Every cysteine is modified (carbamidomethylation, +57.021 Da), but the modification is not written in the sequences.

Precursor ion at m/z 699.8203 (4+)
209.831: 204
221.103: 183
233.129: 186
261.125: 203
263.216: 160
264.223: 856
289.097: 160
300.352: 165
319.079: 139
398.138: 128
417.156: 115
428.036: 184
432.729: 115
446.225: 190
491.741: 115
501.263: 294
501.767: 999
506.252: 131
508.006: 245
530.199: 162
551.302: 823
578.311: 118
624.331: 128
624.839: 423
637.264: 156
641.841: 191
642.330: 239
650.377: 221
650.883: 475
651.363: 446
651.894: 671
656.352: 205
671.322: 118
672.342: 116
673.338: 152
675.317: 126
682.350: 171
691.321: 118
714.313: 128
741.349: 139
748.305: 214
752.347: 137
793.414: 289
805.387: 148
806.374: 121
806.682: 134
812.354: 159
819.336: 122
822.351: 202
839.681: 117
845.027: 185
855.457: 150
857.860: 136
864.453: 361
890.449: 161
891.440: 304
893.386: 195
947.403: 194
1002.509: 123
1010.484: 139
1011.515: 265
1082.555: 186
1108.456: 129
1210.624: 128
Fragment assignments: 264.223 is y2 +LK[+4.0251], 656.352 is y5 +NYD, 793.414 is y6 +H, 864.453 is y7 +A, 432.729 is y7(2+), 1011.515 is y8 +F, 1082.555 is y9 +A, 1210.624 is y11 +GA, 319.079 is b2 +HT[+79.9663], 637.264 is b5 +GEK[+4.0251], 1010.484 is b8 +PYL, 822.351 is b13(2+), 857.860 is b14(2+) +A, 893.386 is b15(2+) +A, 714.313 is b18(3+) +FAH, 806.682 is b20(3+) +NY, 845.027 is b21(3+) +D, 741.349 is y13-NH3(2+), 805.387 is y14-NH3(2+), 221.103 is b2-H3PO4, 675.317 is precursor-H3PO4(4+), 289.097 is internal CGA, 417.156 is internal CQQ, 530.199 is internal HNYD
Sequence: HT[+79.9663]GEK[+4.0251]PYLCQQCGAAFAHNYDLK[+4.0251] (prob. 75%); or HTGEK[+4.0251]PY[+79.9663]LCQQCGAAFAHNYDLK[+4.0251] (prob. 20%)
Protein: Zinc finger and BTB domain-containing protein 7A (ZBTB7A, O95365) | Taxon: Homo sapiens

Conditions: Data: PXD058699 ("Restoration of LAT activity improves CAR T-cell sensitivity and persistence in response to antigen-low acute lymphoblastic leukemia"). Sample origin: Homo sapiens. The sample: strain: Jurkat (CD22BBz CAR clone) co-incubated with NALM6; material: cells; time: 15 min co-incubation; extract: phosphopeptides (TiO2 and Fe-NTA enrichment); fraction: high pH fraction 11. The digestion used trypsin. These are HCD spectra acquired on Q Exactive HF-X.